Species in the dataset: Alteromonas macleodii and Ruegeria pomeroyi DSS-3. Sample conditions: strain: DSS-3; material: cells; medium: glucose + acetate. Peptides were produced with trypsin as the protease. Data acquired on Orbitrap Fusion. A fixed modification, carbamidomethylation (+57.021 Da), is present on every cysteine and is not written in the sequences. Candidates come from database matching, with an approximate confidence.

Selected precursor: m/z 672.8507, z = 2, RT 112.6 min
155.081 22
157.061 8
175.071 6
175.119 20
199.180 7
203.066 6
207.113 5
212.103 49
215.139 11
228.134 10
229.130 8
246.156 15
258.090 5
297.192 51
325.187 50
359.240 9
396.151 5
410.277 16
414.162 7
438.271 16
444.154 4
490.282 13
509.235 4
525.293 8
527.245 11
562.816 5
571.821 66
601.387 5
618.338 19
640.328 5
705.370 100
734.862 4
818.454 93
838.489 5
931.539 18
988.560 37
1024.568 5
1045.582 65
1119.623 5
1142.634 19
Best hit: SDPGGLLSQMLAR
Conf.: 99%
PTMs: none | Chemical formula: C56H97N17O19S | Matched intensity: 83% | Backbone bonds with an ion: 11 of 12 | Species: Ruegeria pomeroyi
Marked peaks: 155.081 internal-PG, 175.071 a2, 175.119 y1, 203.066 b2, 212.103 internal-PGG, 228.134 internal-GGL, 229.130 y2-NH3, 246.156 y2, 325.187 internal-PGGL, 359.240 y3, 396.151 b5-H2O, 414.162 b5, 438.271 internal-PGGLL, 490.282 y4, 509.235 b6-H2O, 527.245 b6, 562.816 y11-H2O^2+, 571.821 y11^2+, 618.338 y5, 640.328 b7, 705.370 y6, 818.454 y7, 931.539 y8, 988.560 y9, 1045.582 y10, 1142.634 y11